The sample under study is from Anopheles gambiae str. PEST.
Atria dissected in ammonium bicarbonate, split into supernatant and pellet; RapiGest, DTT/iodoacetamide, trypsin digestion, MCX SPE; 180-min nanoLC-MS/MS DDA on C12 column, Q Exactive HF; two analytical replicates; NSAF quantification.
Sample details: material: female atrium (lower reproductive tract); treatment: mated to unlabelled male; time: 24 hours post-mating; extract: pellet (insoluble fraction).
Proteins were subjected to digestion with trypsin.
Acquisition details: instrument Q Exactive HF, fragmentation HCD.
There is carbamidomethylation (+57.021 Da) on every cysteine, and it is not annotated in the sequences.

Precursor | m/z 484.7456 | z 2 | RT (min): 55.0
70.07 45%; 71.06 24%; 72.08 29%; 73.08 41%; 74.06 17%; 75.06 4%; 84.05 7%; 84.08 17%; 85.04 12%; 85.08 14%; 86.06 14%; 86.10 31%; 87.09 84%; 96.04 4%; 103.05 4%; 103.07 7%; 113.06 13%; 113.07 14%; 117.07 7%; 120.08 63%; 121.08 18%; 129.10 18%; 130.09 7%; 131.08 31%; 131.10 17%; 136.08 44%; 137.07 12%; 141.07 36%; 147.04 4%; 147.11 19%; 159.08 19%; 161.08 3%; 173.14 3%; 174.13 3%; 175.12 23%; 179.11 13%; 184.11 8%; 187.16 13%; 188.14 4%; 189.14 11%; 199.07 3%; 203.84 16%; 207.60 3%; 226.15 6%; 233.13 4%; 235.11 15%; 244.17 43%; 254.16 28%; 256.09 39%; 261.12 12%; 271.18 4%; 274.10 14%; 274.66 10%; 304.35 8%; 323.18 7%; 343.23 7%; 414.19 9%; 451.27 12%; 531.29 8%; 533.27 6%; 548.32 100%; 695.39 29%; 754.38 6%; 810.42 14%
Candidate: GTDFPYIR
Estimated probability: 0.98
Monoisotopic mass: 967.4763 Da | Error: +0.3 ppm | Explained intensity: 48% | Bonds covered: 5 of 7 | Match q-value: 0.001 | From protein: Cytosol aminopeptidase (1281173, Q7PYI2) | Location: 503-510 | Species: Anopheles gambiae | Measured neutral mass: 967.477 Da | Residues whose order the peaks leave open: G1-T2, Y6-I7
Fragment assignments:
548.32: y4
120.08: immonium F
70.07: immonium P
136.08: immonium Y
256.09: b3-H2O
141.07: b2-H2O
131.08: a2
86.10: immonium L/I
695.39: y5
175.12: y1
159.08: b2
74.06: immonium T
274.10: b3
810.42: y6
451.27: y3
261.12: int(PY)
274.66: y4(2+)
531.29: y4-NH3
233.13: int(PY-CO)
271.18: y2-NH3